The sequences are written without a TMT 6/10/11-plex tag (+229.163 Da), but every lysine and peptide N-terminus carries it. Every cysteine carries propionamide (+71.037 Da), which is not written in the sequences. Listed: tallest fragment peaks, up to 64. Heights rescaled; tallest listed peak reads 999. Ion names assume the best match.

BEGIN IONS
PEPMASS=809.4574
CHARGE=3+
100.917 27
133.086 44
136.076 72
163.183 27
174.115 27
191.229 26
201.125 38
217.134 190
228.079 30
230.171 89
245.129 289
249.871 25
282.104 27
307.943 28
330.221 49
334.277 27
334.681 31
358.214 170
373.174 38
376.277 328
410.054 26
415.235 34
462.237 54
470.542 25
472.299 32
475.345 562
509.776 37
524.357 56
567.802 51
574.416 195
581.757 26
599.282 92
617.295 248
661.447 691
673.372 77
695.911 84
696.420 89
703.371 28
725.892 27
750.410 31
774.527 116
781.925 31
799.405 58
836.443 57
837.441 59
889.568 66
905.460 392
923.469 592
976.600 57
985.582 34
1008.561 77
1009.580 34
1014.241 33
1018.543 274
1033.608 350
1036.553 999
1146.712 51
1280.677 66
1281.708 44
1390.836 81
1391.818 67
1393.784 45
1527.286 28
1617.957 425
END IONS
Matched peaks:
- 136.08: Imm-Y
- 201.13: internal SI
- 217.13: internal PF-CO
- 230.17: cleaved tag
- 245.13: internal PF
- 358.21: internal IPF
- 373.17: internal LGSD
- 376.28: y1
- 415.24: internal PFLG
- 472.30: b2
- 475.35: y2
- 574.42: y3
- 617.30: internal PFLGSD
- 661.45: y4
- 673.37: b4
- 695.91: y11++
- 774.53: y5
- 836.44: b5
- 837.44: b5 iso1
- 889.57: y6
- 905.46: b6-H2O
- 923.47: b6
- 976.60: y7
- 1008.56: a7
- 1018.54: b7-H2O
- 1033.61: y8
- 1036.55: b7
- 1146.71: y9
- 1280.68: b9
- 1390.84: y11
- 1393.78: b10
Putative IDs:
1. ELNSYSIPFLGSDISVVK | 0.99
Mods: only the fixed ones
Error: -0.3 ppm
Explained intensity: 79%
Bonds covered: 14 of 17
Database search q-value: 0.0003
Source protein: Saccharopine dehydrogenase-like oxidoreductase (Sccpdh, Q8R127)
Organism: Mus musculus
Observed mass: 2425.350 Da
Stretches of unproven order: E1-L2, N3-S4, P8-F9

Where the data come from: Sampled organism(s): Mus musculus. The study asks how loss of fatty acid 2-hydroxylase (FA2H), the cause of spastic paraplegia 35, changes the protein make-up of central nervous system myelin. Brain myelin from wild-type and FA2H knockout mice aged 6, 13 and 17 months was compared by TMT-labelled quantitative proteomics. Sample details: material: brain myelin; mixed conditions: wild type and FA2H knockout at 6, 13 and 17 months. The enzyme used for digestion was trypsin. Data were collected on LTQ Orbitrap Velos. These are deconvoluted peaks, so an ion of higher charge, the precursor included, can appear at its 1+ m/z.